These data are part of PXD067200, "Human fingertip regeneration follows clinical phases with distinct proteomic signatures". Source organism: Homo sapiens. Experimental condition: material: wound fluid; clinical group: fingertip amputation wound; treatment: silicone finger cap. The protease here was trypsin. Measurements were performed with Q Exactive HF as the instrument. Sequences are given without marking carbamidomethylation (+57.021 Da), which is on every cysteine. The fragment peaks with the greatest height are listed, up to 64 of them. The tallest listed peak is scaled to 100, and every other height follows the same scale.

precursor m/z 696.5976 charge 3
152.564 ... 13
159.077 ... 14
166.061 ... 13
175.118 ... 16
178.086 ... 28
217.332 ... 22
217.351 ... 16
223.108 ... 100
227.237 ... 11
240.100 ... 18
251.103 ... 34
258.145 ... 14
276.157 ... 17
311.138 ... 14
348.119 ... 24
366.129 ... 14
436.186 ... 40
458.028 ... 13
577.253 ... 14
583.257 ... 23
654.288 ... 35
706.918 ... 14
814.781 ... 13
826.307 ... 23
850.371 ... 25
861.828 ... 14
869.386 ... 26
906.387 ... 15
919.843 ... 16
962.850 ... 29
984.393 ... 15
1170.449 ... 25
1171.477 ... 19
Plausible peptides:
- YSDASD(-18.01)CHGEDSQAFCEK | 0.35
- YSDAS(-18.01)DCHGEDSQAFCEK | 0.20
- YSDASDCHGE(-18.01)DSQAFCEK | 0.20
- YSDASDCHGED(-18.01)SQAFCEK | 0.10
From protein: Alpha-2-macroglobulin (A2M, P01023)
Protein positions: 272-289
Taxon: Homo sapiens
Neutral mass: 2086.771 Da
Peak identities, taking the likeliest candidate: 223.108 -> a2, 436.186 -> y3, 654.288 -> y5, 251.103 -> b2, 962.850 -> y17++, 869.386 -> y7, 348.119 -> b3-H2O, 826.307 -> y14++, 583.257 -> y4, 276.157 -> y2, 984.393 -> y8, 366.129 -> b3, 159.077 -> internal-AS, 861.828 -> y15++, 258.145 -> y2-H2O